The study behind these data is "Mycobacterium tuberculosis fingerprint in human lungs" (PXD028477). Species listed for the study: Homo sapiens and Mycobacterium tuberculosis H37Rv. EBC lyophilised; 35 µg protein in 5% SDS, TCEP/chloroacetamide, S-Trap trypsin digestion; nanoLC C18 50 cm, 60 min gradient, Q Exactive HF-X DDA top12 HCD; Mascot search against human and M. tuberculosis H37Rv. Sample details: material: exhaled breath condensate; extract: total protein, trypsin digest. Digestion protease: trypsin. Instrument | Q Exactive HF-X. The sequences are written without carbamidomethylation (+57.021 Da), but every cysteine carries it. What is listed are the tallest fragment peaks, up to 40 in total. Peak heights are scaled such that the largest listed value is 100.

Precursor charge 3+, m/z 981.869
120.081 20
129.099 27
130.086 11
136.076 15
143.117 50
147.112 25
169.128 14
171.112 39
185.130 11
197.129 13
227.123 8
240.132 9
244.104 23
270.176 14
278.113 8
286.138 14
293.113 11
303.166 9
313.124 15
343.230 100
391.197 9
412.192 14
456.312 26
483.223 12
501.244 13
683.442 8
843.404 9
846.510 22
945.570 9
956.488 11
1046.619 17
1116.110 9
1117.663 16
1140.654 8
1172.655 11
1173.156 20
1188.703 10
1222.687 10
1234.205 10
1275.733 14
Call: AVDQSVLLM(+15.99)RPEAELSAATVYNLLPVK
Match confidence: almost certain
Modified residues: oxidation on M9 | Chemical formula: C131H219N33O41S | Theoretical neutral mass: 2942.5787 Da | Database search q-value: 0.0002 | Taxon: Bos taurus | Observed mass: 2942.585 Da
Marked peaks: 147.112 = y1, 343.230 = y3, 456.312 = y4, 683.442 = y6, 846.510 = y7, 945.570 = y8, 1046.619 = y9, 1117.663 = y10, 1188.703 = y11, 1275.733 = y12, 1116.110 = y20 2+, 1172.655 = y21 2+, 171.112 = b2, 286.138 = b3, 130.086 = y1-NH3, 1140.654 = y21-CH4SO 2+, 483.223 = b5-H2O, 956.488 = b9-NH3, 143.117 = a2, 197.129 = internal-PV, 278.113 = internal-YN, 391.197 = internal-YNL, 136.076 = imm. Y, 1173.156 = y21 2+ M+1